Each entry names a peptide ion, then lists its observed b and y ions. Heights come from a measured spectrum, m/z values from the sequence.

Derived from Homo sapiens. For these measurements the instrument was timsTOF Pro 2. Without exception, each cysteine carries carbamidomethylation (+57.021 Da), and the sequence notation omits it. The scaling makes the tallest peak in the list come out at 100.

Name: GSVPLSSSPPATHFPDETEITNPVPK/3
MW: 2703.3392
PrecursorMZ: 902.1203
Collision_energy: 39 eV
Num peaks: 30
244.166 44 y2
341.182 69 b4
440.287 38 y4
454.266 24 b5
541.298 47 b6
554.330 38 y5
628.330 48 b7
655.377 29 y6
683.344 51 b14²⁺
715.362 29 b8
743.875 36 y13²⁺
812.404 42 y14²⁺
862.928 36 y15²⁺
897.504 36 y8
904.429 46 b18²⁺
946.973 38 y17²⁺
968.950 36 b19²⁺
995.499 100 y18²⁺
998.552 34 y9
1039.016 60 y19²⁺
1082.531 60 y20²⁺
1126.047 47 y21²⁺
1127.594 30 y10
1133.037 39 b22²⁺
1182.589 5 y22²⁺
1231.098 79 b24²⁺
1231.116 71 y23²⁺
1339.674 28 y12
1462.733 23 b15
1486.742 22 y13

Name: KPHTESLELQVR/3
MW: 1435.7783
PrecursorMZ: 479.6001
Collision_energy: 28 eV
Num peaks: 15
226.155 19 b2
274.187 31 y2
340.672 50 b6²⁺
363.214 36 b3
402.246 100 y3
464.262 20 b4
515.330 30 y4
593.304 4 b5
644.373 73 y5
680.336 21 b6
757.457 26 y6
793.420 20 b7
844.489 23 y7
922.463 19 b8
973.531 21 y8

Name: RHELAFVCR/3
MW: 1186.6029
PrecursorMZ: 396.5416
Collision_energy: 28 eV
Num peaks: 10
294.167 79 b2
335.150 49 y2
423.210 100 b3
434.218 67 y3
507.253 60 b8²⁺
581.286 69 y4
607.331 38 b5
652.324 49 y5
754.399 45 b6
765.408 34 y6

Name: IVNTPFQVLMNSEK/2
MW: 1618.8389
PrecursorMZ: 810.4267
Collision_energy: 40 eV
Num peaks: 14
327.203 49 b3
363.187 59 y3
428.250 24 b4
477.230 54 y4
608.271 52 y5
721.355 60 y6
800.430 40 b7
820.423 27 y7
899.499 37 b8
948.482 32 y8
1012.583 56 b9
1095.550 27 y9
1192.603 100 y10
1407.694 47 y12

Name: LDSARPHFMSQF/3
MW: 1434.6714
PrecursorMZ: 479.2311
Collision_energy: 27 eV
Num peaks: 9
294.145 69 y2
387.187 71 b4
389.204 32 b7²⁺
462.738 100 b8²⁺
543.289 38 b5
571.774 98 b10²⁺
635.803 75 b11²⁺
777.400 32 b7
924.469 18 b8

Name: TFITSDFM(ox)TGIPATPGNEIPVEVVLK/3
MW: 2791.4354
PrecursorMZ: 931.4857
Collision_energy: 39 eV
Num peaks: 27
249.123 49 b2
362.207 55 b3
392.252 31 y7²⁺
458.334 24 y4
463.255 20 b4
587.376 19 y5
647.374 100 y12²⁺
665.314 21 b6
686.445 17 y6
697.898 64 y13²⁺
781.943 80 y15²⁺
783.497 60 y7
812.383 13 b7
896.582 30 y8
959.418 22 b8
991.037 17 y19²⁺
1025.624 17 y9
1060.466 27 b9
1117.487 22 b10
1196.688 29 y11
1216.125 25 y23²⁺
1230.571 32 b11
1293.741 8 y12
1394.789 12 y13
1398.661 11 b13
1499.709 3 b14
1562.879 15 y15